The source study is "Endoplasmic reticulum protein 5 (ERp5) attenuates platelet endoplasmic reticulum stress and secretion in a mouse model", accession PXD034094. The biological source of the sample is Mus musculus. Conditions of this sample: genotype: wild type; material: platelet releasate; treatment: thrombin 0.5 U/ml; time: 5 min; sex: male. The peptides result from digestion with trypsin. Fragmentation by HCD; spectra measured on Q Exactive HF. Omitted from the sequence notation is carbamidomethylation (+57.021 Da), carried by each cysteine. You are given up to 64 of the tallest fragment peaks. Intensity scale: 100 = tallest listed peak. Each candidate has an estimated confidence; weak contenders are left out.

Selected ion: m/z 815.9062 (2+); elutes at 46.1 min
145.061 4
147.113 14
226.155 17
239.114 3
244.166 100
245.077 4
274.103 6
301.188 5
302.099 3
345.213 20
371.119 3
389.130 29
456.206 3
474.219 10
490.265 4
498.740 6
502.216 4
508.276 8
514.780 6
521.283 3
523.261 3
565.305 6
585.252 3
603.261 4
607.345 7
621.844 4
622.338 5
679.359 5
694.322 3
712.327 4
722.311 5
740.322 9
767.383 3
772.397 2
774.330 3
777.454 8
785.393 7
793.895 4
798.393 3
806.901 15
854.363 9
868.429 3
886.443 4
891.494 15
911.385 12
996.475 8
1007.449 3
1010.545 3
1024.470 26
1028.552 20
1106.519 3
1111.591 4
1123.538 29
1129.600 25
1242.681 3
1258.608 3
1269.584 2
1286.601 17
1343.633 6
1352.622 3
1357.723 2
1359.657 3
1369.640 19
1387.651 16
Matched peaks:
m/z 147.113: y1 +K
m/z 244.166: y2 +P
m/z 345.213: y3 +T
m/z 508.276: y4 +Y
m/z 607.345: y5 +V
m/z 777.454: y7 +GI
m/z 891.494: y8 +N
m/z 1028.552: y9 +H
m/z 514.780: y9^2
m/z 1129.600: y10 +T
m/z 565.305: y10^2
m/z 1242.681: y11 +I
m/z 621.844: y11^2
m/z 1357.723: y12 +D
m/z 679.359: y12^2
m/z 772.397: y14^2 +GE
m/z 145.061: b2 +SG
m/z 274.103: b3 +E
m/z 389.130: b4 +D
m/z 502.216: b5 +I
m/z 603.261: b6 +T
m/z 740.322: b7 +H
m/z 854.363: b8 +N
m/z 911.385: b9 +G
m/z 1024.470: b10 +I
m/z 1123.538: b11 +V
m/z 1286.601: b12 +Y
m/z 1387.651: b13 +T
m/z 694.322: b13^2
m/z 226.155: y2-18
m/z 490.265: y4-18
m/z 1010.545: y9-18
m/z 1111.591: y10-18
m/z 371.119: b4-18
m/z 585.252: b6-18
m/z 722.311: b7-18
m/z 1007.449: b10-17
m/z 1106.519: b11-17
m/z 1269.584: b12-17
m/z 1369.640: b13-18
m/z 474.219: a5
m/z 712.327: a7
m/z 996.475: a10
m/z 1258.608: a12
m/z 1359.657: a13
m/z 806.901: p-18^2
m/z 239.114: int. TH
m/z 245.077: int. ED
m/z 302.099: int. GED
Peptide candidates:
1. SGEDITHNGIVYTPK (0.99)
Modifications: none; Elemental formula: C71H111N19O25; Monoisotopic mass: 1629.7999 Da; Share of listed intensity explained: 90%; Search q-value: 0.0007; Organism: Mus musculus; Measured neutral mass: 1629.798 Da; Peptide ends: one end was not made by the enzyme